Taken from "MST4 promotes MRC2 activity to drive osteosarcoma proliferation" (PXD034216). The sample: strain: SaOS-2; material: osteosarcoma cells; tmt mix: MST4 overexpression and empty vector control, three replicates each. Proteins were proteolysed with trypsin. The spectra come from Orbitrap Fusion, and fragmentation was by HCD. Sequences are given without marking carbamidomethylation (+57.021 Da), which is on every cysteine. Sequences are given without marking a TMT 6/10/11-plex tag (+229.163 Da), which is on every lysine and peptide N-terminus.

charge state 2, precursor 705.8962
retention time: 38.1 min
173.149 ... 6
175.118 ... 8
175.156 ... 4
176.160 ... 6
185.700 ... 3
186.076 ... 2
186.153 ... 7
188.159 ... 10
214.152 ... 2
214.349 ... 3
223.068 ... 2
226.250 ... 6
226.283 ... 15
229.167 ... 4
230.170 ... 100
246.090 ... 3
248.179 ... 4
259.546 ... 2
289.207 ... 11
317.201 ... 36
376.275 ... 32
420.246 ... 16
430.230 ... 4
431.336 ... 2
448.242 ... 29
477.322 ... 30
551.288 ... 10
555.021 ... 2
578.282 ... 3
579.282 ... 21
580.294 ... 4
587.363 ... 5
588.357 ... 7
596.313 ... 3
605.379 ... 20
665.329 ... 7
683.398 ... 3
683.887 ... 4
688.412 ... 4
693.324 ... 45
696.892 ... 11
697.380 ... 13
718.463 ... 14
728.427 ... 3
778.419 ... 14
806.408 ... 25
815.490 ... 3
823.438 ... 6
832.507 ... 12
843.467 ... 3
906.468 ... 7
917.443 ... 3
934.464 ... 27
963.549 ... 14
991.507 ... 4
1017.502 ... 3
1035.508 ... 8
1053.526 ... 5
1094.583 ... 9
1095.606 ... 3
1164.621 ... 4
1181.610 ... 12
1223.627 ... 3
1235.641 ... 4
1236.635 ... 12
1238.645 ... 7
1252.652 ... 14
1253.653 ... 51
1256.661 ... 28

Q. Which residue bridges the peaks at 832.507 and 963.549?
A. Spacing 131.042 -> methionine (M), residue mass 131.040.

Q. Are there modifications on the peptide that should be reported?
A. No, nothing to report.

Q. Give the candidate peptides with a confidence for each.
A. SMMNLQTK (firm, 99%)

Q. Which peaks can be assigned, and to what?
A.
230.170 intact tag
246.090 internal-MN
289.207 a1
317.201 b1
376.275 y1
420.246 a2
430.230 b2-H2O
448.242 b2
477.322 y2
551.288 a3
579.282 b3
588.357 y3-NH3
605.379 y3
665.329 a4
693.324 b4
696.892 p-H2O++
697.380 p-NH3++
718.463 y4
806.408 b5
832.507 y5
906.468 a6
917.443 b6-NH3
934.464 b6
963.549 y6
1017.502 b7-H2O
1035.508 b7
1094.583 y7

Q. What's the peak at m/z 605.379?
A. You are looking at y3 at m/z 605.379, which corresponds to the last 3 residues (QTK), charge 1+.

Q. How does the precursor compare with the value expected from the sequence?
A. The calculated value is m/z 705.8961, and the resulting error is +0.1 ppm.